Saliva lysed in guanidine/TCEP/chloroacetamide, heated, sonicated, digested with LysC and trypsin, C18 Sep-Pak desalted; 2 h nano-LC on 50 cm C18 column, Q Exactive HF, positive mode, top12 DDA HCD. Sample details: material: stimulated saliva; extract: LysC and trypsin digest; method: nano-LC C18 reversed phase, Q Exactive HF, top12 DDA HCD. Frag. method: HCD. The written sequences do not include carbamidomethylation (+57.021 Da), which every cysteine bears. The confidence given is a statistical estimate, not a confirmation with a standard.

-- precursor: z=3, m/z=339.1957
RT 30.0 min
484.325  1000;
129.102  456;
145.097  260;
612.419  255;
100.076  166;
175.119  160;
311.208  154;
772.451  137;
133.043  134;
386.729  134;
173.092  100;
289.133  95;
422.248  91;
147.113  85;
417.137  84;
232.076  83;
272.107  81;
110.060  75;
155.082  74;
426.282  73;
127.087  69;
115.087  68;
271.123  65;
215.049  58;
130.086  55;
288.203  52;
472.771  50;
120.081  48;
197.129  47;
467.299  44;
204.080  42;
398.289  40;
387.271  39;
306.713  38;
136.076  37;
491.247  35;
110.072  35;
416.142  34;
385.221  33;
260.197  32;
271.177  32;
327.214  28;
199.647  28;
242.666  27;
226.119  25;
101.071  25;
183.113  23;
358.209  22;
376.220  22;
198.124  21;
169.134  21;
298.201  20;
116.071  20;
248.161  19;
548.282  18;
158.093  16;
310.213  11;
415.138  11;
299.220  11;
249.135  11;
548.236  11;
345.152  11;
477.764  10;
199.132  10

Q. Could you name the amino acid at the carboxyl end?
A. R, that is, arginine.

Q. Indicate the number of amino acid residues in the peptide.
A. Its length is 9 residues.

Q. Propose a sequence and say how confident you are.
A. ATACKPVIR (99%)

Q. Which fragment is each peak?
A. 175.119 y1; 288.203 y2; 387.271 y3; 484.325 y4; 242.666 y4++; 612.419 y5; 306.713 y5++; 772.451 y6; 386.729 y6++; 422.248 y7++; 472.771 y8++; 173.092 b2; 158.093 y1-NH3; 271.177 y2-NH3; 467.299 y4-NH3; 298.201 y5-NH3++; 155.082 b2-H2O; 226.119 b3-H2O; 145.097 a2; 169.134 internal PV-CO; 197.129 internal PV; 204.080 internal AC-CO; 232.076 internal AC; 289.133 internal CK; 310.213 internal PVI; 133.043 C(cam) immonium

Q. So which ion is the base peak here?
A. m/z 484.325 is identified as y4, representing the last 4 residues (PVIR), charge 1+.

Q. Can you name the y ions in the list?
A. y1, y2, y3, y4, y5, y6, y7 and y8.